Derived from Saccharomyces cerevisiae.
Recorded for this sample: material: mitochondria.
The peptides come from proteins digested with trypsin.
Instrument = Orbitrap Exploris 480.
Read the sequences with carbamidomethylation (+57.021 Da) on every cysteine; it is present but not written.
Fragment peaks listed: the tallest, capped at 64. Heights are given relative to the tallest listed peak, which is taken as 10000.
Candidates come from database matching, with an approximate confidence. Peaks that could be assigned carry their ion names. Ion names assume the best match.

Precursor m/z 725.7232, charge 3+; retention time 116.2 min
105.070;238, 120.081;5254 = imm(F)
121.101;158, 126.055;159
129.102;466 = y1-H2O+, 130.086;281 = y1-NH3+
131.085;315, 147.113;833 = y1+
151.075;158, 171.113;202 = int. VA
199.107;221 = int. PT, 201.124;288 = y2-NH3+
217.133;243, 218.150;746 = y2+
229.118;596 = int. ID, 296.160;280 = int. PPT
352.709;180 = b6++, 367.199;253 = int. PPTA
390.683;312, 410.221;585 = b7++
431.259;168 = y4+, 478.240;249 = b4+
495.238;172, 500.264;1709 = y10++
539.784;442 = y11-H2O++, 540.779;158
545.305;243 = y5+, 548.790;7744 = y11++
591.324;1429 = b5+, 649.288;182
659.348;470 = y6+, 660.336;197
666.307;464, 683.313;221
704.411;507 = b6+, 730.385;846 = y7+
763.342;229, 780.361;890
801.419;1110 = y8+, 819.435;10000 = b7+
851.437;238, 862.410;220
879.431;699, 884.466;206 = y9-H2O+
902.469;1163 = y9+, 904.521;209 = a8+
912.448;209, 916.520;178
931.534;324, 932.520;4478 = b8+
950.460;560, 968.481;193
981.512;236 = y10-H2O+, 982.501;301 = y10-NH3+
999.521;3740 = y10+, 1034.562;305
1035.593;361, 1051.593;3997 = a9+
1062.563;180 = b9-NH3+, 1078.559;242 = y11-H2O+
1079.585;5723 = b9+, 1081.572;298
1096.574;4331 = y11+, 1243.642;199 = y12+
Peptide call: RYGTIIDIFPPTAANNNVAK [99%]
Chemical formula: C98H155N27O29; Theoretical neutral mass: 2174.1484 Da; Precursor error: -0.3 ppm; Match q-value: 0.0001; Taxon: Saccharomyces cerevisiae; Stretches of unproven order: R1-T4, N17-V18